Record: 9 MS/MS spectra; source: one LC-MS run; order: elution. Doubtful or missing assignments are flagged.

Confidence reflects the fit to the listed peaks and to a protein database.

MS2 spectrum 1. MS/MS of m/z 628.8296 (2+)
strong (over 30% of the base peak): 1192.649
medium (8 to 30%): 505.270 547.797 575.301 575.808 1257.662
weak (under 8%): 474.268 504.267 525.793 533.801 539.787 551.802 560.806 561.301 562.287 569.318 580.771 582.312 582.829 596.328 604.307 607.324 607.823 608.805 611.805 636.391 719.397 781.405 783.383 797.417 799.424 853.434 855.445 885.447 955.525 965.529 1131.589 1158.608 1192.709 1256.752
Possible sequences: not identified
Neutral mass: 1255.645 Da

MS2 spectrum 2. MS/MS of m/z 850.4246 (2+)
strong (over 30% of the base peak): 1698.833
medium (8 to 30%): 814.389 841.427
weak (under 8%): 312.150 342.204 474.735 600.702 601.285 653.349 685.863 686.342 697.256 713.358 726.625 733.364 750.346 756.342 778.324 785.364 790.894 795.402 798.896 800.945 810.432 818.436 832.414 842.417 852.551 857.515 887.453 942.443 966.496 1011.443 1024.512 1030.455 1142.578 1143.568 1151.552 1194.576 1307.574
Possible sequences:
* EVTLDLSQHQGM[Oxidation]AVR, very likely
Mods: oxidation on M12
Bonds covered: 4 of 14
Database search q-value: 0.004
Neutral mass: 1698.835 Da
Explained peaks:
814.389,y7
841.427,precursor-H2O^2+
312.150,b3-H2O
1151.552,b10
653.349,b6-H2O
1142.578,y10
942.443,y8

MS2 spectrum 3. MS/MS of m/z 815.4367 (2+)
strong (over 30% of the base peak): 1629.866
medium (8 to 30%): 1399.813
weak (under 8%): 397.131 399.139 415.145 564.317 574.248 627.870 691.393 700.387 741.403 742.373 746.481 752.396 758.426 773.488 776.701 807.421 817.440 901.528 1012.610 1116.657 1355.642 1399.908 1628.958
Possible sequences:
* DDPSVSKEILAEAKK, very likely
Mods: none
Bonds covered: 6 of 14
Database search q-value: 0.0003
Protein match: Immunoglobulin G-binding protein A (spa, P38507)
Neutral mass: 1628.859 Da
Explained peaks:
1629.866,precursor
1399.813,y13
901.528,y8
1116.657,y10
397.131,b4-H2O
691.393,y13-H2O^2+
1012.610,y9-NH3
742.373,b14^2+
1355.642,b13
415.145,b4

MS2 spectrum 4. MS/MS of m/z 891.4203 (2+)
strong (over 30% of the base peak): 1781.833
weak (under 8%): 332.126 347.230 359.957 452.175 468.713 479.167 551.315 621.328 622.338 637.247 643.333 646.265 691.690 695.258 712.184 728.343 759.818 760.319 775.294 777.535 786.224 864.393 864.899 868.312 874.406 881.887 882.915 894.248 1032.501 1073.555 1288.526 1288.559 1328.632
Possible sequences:
* FSDEGTHESQIGFTVK, very likely
Mods: none
Bonds covered: 5 of 15
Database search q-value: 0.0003
Neutral mass: 1780.826 Da
Explained peaks:
1781.833,precursor
551.315,y5
332.126,b3-H2O
347.230,y3
882.915,precursor-NH3^2+
760.319,b14-NH3^2+
643.333,y12-H2O^2+
1288.559,b12
759.818,b14-H2O^2+
452.175,b8^2+
637.247,b6

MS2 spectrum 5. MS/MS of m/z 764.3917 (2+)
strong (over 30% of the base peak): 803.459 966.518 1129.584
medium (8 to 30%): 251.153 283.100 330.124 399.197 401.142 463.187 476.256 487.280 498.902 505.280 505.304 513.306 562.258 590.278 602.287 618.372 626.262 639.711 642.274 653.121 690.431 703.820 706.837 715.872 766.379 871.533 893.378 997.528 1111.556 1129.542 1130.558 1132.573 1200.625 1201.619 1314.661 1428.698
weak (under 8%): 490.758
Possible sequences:
* VNNAYYNAIATSVK, near certain
Mods: none
Bonds covered: 8 of 13
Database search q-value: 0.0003
Protein match: Large ribosomal subunit protein uL4 (RPL4, A0A0Y9XL93)
Neutral mass: 1526.769 Da
Explained peaks:
966.518,y9
803.459,y8
1129.584,y10
1201.619,y11 M+1
618.372,y6
1200.625,y11
399.197,b4
893.378,b8-NH3
562.258,b5
505.304,y5
1428.698,y13
487.280,y5-H2O
1314.661,y12

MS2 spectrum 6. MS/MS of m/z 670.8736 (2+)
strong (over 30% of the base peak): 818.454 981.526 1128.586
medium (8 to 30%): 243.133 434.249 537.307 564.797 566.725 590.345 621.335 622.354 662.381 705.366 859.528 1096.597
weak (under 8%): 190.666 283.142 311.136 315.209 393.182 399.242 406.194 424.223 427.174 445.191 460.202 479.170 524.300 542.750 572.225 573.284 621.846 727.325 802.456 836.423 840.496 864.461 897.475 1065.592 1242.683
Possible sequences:
* VLFYLDSEKVK, near certain
Mods: none
Bonds covered: 6 of 10
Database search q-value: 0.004
Neutral mass: 1339.733 Da
Explained peaks:
818.454,y7
981.526,y8
1128.586,y9
590.345,y5
564.797,y9^2+
705.366,y6
621.335,y10^2+
460.202,internal DSEK
445.191,internal LDSE
283.142,internal FY-CO
311.136,internal FY

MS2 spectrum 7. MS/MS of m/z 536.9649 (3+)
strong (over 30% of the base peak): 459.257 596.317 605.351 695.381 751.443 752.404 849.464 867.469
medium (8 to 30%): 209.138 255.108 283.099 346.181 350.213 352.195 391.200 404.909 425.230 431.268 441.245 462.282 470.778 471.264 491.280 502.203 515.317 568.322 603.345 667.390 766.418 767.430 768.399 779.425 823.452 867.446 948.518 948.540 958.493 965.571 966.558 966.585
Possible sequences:
* EGNVPFTLHVATVPK, very likely
Mods: none
Bonds covered: 4 of 14
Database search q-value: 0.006
Neutral mass: 1607.873 Da
Explained peaks:
605.351,y11^2+
751.443,y7
948.540,y9-NH3
283.099,b3-H2O
515.317,y5
965.571,y9

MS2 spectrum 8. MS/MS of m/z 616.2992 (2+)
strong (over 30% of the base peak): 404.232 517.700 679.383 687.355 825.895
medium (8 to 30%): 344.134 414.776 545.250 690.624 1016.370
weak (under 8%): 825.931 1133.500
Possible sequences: none found
Neutral mass: 1230.584 Da

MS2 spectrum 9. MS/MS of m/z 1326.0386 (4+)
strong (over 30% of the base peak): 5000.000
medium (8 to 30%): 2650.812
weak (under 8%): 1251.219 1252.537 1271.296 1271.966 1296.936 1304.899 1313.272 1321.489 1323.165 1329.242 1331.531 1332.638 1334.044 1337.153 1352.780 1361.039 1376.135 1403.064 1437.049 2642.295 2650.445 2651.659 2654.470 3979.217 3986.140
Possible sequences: none found
Neutral mass: 5300.125 Da

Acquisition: The peptides come from proteins digested with trypsin.